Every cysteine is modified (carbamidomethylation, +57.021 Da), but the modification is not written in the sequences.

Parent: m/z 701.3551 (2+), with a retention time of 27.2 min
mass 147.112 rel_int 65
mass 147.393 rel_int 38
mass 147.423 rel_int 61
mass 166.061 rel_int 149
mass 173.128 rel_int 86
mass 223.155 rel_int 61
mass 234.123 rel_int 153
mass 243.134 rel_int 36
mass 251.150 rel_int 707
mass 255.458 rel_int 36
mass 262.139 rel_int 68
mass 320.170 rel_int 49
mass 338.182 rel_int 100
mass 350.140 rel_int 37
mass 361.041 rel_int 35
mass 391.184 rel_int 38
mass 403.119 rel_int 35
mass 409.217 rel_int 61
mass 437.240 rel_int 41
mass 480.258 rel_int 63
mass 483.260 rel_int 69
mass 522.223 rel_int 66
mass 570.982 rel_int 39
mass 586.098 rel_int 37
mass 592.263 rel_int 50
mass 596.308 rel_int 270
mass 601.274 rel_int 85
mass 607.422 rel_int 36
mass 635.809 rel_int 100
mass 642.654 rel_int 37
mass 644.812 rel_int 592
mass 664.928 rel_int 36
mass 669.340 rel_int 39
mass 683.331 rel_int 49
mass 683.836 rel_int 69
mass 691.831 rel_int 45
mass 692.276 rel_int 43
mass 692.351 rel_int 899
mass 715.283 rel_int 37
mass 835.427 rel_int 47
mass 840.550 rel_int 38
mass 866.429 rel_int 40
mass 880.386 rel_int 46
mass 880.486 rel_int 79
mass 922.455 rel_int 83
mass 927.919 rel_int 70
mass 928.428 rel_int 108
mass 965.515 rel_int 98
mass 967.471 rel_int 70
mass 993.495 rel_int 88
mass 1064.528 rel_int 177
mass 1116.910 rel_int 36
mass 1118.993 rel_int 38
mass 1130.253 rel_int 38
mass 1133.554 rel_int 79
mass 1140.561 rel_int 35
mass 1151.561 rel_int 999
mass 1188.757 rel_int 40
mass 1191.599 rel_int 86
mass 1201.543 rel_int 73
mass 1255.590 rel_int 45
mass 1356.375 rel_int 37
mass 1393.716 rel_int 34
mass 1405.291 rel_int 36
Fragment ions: y1 = 147.112, y2 = 262.139, y3 = 391.184, y4 = 522.223, y7 = 835.427, y8 = 922.455, y9 = 993.495, y10 = 1064.528, y11 = 1151.561, y12²⁺ = 644.812, b2 = 251.150, b3 = 338.182, b4 = 409.217, b5 = 480.258, b9 = 880.486, b11 = 1140.561, b12 = 1255.590, y11-H2O = 1133.554, y12-H2O²⁺ = 635.809, b3-H2O = 320.170, a2 = 223.155, precursor-H2O²⁺ = 692.351
Candidate: IHSAASSLIMEDK
How sure: 99%
PTMs: none
Chemical formula: C59H100N16O21S
Calculated monoisotopic mass: 1400.6970 Da
Precursor mass error: -0.9 ppm
Explained intensity: 64%
Cleavages seen: 10 of 12
Precursor neutral mass: 1400.696 Da

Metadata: Sample conditions: run type: standard. Peptide fragmentation: HCD. These are synthetic peptides, not a digest.